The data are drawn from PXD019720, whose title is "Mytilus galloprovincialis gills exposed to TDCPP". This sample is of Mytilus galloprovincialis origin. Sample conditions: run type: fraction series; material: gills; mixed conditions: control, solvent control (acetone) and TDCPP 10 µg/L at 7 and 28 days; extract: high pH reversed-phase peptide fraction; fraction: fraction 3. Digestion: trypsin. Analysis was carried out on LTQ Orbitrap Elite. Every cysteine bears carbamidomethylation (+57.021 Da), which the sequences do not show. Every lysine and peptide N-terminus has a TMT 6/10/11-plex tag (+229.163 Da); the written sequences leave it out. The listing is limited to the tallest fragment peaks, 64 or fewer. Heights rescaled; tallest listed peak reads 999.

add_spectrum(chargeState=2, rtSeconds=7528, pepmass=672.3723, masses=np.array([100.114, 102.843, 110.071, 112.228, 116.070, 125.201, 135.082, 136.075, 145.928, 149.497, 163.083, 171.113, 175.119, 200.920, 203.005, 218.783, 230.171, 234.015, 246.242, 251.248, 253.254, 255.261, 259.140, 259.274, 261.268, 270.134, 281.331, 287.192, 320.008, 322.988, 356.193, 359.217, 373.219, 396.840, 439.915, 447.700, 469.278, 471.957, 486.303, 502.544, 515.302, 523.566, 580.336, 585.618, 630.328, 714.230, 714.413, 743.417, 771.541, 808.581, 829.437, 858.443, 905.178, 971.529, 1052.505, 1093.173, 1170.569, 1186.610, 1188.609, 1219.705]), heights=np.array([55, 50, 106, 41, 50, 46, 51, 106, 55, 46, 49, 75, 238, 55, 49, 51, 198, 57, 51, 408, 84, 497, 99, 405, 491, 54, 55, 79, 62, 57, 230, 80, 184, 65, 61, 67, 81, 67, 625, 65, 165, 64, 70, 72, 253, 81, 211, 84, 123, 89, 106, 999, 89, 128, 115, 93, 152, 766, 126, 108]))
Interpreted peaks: 175.12 y(1) +R, 373.22 y(3) +PT, 486.30 y(4) +L, 714.41 y(6) +LD, 829.44 y(7) +D, 287.19 b(1) +G, 515.30 b(3) +ID, 630.33 b(4) +D, 743.42 b(5) +L, 858.44 b(6) +D, 971.53 b(7) +L, 259.14 y(2)-NH3, 356.19 y(3)-NH3, 469.28 y(4)-NH3, 230.17 whole tag
Sequence: GIDDLDLPTR
Confidence: high, 99%
Alternatives: none found
Calculated monoisotopic mass: 1342.7295 Da | Mass error: +0.4 ppm | Cleavages seen: 7 of 9 | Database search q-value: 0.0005 | Precursor neutral mass: 1342.730 Da